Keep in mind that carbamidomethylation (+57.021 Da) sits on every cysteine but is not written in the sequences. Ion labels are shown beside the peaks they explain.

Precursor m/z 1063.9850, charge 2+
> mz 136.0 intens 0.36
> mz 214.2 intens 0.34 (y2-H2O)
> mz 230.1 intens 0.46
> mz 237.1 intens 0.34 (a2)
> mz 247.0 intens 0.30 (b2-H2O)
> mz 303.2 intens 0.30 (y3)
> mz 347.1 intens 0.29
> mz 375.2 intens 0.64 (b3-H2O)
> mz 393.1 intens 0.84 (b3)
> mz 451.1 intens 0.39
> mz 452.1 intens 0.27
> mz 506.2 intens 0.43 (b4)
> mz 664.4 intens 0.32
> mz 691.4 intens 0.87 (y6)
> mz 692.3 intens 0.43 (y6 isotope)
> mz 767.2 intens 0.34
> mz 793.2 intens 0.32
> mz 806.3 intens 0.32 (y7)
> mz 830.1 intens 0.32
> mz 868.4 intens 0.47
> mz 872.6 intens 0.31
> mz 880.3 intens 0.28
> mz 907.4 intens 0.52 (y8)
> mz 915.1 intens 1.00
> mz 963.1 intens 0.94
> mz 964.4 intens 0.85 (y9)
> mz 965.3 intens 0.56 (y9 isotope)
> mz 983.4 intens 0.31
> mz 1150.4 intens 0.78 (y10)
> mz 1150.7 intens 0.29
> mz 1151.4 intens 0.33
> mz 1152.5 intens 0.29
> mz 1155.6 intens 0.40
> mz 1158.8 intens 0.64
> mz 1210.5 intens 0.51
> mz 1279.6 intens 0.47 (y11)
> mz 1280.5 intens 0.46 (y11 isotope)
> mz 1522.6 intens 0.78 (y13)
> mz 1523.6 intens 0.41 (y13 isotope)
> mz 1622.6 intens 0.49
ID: YTQIVNEEWGTDMAWAGR (prob. 0.99)
Modifications: none
Chemical formula: C94H135N25O30S
Calculated mass: 2125.9527 Da
Bonds covered: 10 of 17
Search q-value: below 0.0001
Organism: Trichodesmium erythraeum
Order taken from the database: Y1-Q3, N6-E7, M13-W15, A16-R18

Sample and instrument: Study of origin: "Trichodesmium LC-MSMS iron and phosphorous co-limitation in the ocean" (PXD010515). This one is from Trichodesmium erythraeum IMS101. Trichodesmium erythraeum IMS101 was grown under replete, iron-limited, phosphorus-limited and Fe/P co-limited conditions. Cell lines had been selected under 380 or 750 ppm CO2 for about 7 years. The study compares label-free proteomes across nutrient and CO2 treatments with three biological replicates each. Peptides were generated by digestion with trypsin. Acquired on Orbitrap Fusion. Low-resolution MS/MS; allow 0.5 m/z on fragment masses.